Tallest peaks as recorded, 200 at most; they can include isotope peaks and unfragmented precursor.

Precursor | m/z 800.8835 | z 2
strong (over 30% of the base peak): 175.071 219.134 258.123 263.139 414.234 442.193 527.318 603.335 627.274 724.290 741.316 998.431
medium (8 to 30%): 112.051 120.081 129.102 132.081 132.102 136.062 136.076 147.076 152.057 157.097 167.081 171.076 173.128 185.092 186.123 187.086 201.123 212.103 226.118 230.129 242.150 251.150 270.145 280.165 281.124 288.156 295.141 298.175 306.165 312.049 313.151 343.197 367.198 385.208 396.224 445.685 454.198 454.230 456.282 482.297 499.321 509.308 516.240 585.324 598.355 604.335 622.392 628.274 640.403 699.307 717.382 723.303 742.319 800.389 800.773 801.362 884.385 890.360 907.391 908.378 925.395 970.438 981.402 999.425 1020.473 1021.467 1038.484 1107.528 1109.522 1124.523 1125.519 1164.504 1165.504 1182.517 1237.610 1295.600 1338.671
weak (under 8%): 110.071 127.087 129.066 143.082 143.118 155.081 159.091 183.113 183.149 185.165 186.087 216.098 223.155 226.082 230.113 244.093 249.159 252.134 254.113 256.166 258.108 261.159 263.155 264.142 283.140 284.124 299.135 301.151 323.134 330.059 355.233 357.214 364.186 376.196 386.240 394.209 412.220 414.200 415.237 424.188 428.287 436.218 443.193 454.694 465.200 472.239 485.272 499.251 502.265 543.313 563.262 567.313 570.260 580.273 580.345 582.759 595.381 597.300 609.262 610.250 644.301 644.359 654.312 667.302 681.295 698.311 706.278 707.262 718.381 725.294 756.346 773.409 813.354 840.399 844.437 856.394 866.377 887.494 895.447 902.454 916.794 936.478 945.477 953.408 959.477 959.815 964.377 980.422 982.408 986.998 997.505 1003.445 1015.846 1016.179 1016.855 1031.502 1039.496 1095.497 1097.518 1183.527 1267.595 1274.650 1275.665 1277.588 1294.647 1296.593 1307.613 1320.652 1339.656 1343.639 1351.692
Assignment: AWPSQEGQNPSLSSI
Probability: 0.99
Modified residues: none; Error: -0.3 ppm; Bonds covered: 9 of 14; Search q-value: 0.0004; Protein: Carbamoyl-phosphate synthase [ammonia], mitochondrial (CPS1, P31327); Location: 1409-1423; Neutral mass: 1599.752 Da; Stretches of unproven order: A1-W2, P3-Q5, G7-Q8, P10-S11
Peak identities: 603.335 = y(6), 258.123 = b(2), 219.134 = y(2), 442.193 = internal-PSQE, 627.274 = internal-PSQEGQ, 998.431 = b(9), 230.129 = a(2), 132.102 = y(1), 306.165 = y(3), 313.151 = internal-PSQ, 1164.504 = b(11)-18, 201.123 = y(2)-18, 884.385 = b(8), 981.402 = b(9)-17, 280.165 = internal-PSL-18, 699.307 = b(6), 288.156 = y(3)-18, 295.141 = internal-PSQ-18, 1165.504 = b(11)-18+i, 604.335 = y(6)+i, 1182.517 = b(11), 717.382 = y(7), 281.124 = internal-NPS-18, 298.175 = internal-PSL, 385.208 = internal-PSLS, 628.274 = internal-PSQEGQ+i, 970.438 = a(9), 1295.600 = b(12), 585.324 = y(6)-18, 980.422 = b(9)-18, 1183.527 = b(11)+i, 299.135 = internal-NPS, 982.408 = b(9)-17+i, 1343.639 = y(13), 1296.593 = b(12)+i, 902.454 = y(9), 443.193 = internal-PSQE+i, 412.220 = internal-NPSL, 1031.502 = y(10), 472.239 = internal-PSLSS, 159.091 = W immonium, 866.377 = b(8)-18, 681.295 = b(6)-18, 856.394 = a(8), 1277.588 = b(12)-18, 718.381 = y(7)+i

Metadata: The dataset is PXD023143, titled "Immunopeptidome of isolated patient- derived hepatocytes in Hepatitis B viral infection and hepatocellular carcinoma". The origin of the sample is Homo sapiens. Sample details: extract: HLA-I bound peptides (immunoprecipitation). The peptides were not produced by a protease digestion step. Which instrument and fragmentation? Orbitrap Fusion Lumos and HCD.